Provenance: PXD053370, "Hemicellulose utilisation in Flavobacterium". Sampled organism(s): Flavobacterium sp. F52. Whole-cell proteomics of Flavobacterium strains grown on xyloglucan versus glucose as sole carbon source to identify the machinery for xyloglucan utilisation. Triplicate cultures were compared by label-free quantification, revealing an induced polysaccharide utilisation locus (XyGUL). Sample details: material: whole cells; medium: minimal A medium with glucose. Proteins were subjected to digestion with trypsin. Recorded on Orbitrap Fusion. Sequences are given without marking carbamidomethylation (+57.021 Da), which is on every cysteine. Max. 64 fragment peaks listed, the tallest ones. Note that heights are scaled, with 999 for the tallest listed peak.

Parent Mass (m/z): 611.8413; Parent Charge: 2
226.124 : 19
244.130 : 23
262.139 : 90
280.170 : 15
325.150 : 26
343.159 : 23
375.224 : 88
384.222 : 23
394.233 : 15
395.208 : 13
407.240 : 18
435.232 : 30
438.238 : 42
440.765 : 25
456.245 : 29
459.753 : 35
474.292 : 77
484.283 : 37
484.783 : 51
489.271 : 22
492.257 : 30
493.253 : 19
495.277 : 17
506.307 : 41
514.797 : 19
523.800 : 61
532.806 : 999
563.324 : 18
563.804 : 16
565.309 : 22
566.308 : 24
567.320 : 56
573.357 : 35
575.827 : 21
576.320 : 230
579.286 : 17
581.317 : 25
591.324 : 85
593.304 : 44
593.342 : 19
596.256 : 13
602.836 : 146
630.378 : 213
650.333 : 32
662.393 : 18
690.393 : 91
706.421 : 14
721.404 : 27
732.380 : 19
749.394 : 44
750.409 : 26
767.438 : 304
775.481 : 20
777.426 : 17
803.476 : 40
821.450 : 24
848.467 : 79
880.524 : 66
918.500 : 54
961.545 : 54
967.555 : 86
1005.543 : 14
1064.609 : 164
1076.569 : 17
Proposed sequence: ASPSLHGVVLDK - 99%
Modifications: none
Formula: C54H91N15O17
Monoisotopic mass: 1221.6717 Da
Precursor mass error: -3.0 ppm
Backbone bonds with an ion: 11 of 11
Peak annotations:
| m/z | ion |
|---|---|
| 262.139 | y2 |
| 375.224 | y3 |
| 474.292 | y4 |
| 573.357 | y5 |
| 630.378 | y6 |
| 767.438 | y7 |
| 384.222 | y7++ |
| 880.524 | y8 |
| 440.765 | y8++ |
| 967.555 | y9 |
| 484.283 | y9++ |
| 1064.609 | y10 |
| 532.806 | y10++ |
| 576.320 | y11++ |
| 343.159 | b4 |
| 456.245 | b5 |
| 593.304 | b6 |
| 650.333 | b7 |
| 749.394 | b8 |
| 848.467 | b9 |
| 961.545 | b10 |
| 1076.569 | b11 |
| 244.130 | y2-H2O |
| 750.409 | y7-NH3 |
| 523.800 | y10-H2O++ |
| 567.320 | y11-H2O++ |
| 325.150 | b4-H2O |
| 438.238 | b5-H2O |
| 565.309 | a6 |
| 602.836 | p-H2O++ |
| 407.240 | int. LHGV |
| 435.232 | int. PSLH |
| 492.257 | int. PSLHG |
| 591.324 | int. PSLHGV |